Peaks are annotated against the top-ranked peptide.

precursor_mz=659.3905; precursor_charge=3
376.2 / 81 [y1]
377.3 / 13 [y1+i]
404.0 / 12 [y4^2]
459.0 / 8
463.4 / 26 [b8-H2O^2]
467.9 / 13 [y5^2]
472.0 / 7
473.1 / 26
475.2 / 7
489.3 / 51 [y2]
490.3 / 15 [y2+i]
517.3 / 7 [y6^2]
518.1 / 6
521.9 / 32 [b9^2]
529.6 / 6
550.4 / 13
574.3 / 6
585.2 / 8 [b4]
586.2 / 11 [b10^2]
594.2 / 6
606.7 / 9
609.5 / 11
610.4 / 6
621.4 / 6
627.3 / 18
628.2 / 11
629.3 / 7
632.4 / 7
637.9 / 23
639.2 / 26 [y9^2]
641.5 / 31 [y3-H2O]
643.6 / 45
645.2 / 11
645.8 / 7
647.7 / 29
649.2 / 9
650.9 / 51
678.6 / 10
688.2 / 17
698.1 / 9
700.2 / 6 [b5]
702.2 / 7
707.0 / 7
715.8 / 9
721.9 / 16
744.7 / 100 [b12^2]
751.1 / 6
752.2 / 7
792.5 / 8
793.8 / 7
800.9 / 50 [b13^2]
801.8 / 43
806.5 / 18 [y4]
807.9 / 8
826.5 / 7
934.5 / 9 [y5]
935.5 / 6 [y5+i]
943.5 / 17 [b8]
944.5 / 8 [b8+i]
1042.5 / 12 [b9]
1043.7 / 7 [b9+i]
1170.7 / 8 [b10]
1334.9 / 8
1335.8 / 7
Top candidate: [TMT6plex]-VAGQDGSVVQFK[Acetyl]IK[TMT6plex]
Certainty: 99%
Modified residues: a TMT 6/10/11-plex tag on the N-terminus, acetylation on K12 and a TMT 6/10/11-plex tag on K14 | Precursor error: -0.6 ppm | Intensity explained: 53% | Bond coverage: 7 of 13 | Stretches of unproven order: V1-Q4, G6-V8, F11-K12

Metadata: The biological material was derived from Homo sapiens. Enzyme used for proteolysis: trypsin. The spectra come from Orbitrap Fusion, and fragmentation was by CID. MS2 resolution: low (0.5 m/z tolerance).